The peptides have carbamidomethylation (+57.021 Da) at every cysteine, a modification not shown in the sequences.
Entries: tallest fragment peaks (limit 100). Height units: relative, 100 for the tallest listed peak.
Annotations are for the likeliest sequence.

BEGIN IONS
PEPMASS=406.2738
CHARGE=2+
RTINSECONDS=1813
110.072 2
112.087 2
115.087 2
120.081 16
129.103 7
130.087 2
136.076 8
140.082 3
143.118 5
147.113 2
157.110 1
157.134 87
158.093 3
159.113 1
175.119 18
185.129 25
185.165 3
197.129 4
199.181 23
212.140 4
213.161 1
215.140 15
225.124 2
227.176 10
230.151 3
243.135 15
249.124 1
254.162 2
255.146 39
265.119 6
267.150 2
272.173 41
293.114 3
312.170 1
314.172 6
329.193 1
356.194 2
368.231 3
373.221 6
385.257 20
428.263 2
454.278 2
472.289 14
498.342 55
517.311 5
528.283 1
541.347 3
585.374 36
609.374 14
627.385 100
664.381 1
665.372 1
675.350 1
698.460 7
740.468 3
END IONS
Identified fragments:
175.119  y1
272.173  y2
373.221  y3
472.289  y4
585.374  y5
698.460  y6
227.176  b2
157.110  y1-H2O
158.093  y1-NH3
254.162  y2-H2O
255.146  y2-NH3
356.194  y3-NH3
454.278  y4-H2O
199.181  a2
112.087  R-NH3 immonium
Rank 1: LLLVTPR
How sure: highly likely
Modifications: none; Elemental formula: C38H70N10O9; Matched intensity: 32%; Bonds covered: 6 of 6; Observed mass: 810.533 Da

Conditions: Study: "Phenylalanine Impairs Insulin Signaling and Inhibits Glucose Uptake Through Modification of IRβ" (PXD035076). The sample was obtained from Homo sapiens. Sample details: strain: HepG2; material: cells; genotype: ectopic expression of FLAG-tagged insulin receptor; extract: anti-FLAG immunoprecipitation of insulin receptor, on-bead trypsin digest. Cleaved with trypsin. The peptide ions were fragmented by HCD; the mass spectrometer was Orbitrap Fusion Lumos.